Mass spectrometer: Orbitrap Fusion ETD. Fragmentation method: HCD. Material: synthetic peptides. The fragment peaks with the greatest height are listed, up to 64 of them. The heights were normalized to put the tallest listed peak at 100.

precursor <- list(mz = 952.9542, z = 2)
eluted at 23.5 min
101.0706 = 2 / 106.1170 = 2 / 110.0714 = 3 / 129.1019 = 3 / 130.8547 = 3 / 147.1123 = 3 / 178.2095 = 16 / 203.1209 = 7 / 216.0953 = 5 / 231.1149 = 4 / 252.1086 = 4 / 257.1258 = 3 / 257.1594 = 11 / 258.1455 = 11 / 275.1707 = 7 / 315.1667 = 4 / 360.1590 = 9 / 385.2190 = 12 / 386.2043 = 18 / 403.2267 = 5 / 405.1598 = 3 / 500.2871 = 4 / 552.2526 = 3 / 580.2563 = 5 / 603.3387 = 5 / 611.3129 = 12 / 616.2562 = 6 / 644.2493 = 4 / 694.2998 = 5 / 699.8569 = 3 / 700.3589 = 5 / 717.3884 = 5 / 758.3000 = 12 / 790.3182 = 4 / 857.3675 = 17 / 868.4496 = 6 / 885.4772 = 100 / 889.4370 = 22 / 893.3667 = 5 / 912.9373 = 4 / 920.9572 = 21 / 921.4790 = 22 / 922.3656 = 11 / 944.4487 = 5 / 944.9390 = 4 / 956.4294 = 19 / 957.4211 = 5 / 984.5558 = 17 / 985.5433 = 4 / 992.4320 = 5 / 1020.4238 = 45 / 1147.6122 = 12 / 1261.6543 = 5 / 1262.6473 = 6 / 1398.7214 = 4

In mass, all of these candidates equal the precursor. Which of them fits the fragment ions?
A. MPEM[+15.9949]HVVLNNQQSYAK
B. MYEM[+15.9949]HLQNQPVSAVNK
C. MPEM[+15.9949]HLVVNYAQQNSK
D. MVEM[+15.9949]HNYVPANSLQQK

Choose D, MVEM[+15.9949]HNYVPANSLQQK. Per candidate, the matched b and y ions number 1 for A, 2 for B, 1 for C and 16 for D.

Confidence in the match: confident
Peak labels: 147.1123 -> y1, 275.1707 -> y2, 403.2267 -> y3, 603.3387 -> y5, 717.3884 -> y6, 885.4772 -> y8, 984.5558 -> y9, 1147.6122 -> y10, 1261.6543 -> y11, 1398.7214 -> y12, 699.8569 -> y12 2+, 231.1149 -> b2, 360.1590 -> b3, 644.2493 -> b5, 758.3000 -> b6, 1020.4238 -> b8, 129.1019 -> y1-H2O, 257.1594 -> y2-H2O, 258.1455 -> y2-NH3, 385.2190 -> y3-H2O, 386.2043 -> y3-NH3, 700.3589 -> y6-NH3, 868.4496 -> y8-NH3, 580.2563 -> b5-CH4SO, 694.2998 -> b6-CH4SO, 857.3675 -> b7-CH4SO, 956.4294 -> b8-CH4SO, 203.1209 -> a2, 616.2562 -> a5, 992.4320 -> a8, 920.9572 -> precursor-CH4SO 2+, 944.4487 -> precursor-NH3 2+, 252.1086 -> int(HN), 257.1258 -> int(QQ), 315.1667 -> int(NSL), 611.3129 -> int(PANSLQ), 101.0706 -> imm(Q), 110.0714 -> imm(H), 944.9390 -> precursor-NH3 2+ isotope, 957.4211 -> b8-CH4SO isotope, 985.5433 -> y9 isotope, 1262.6473 -> y11 isotope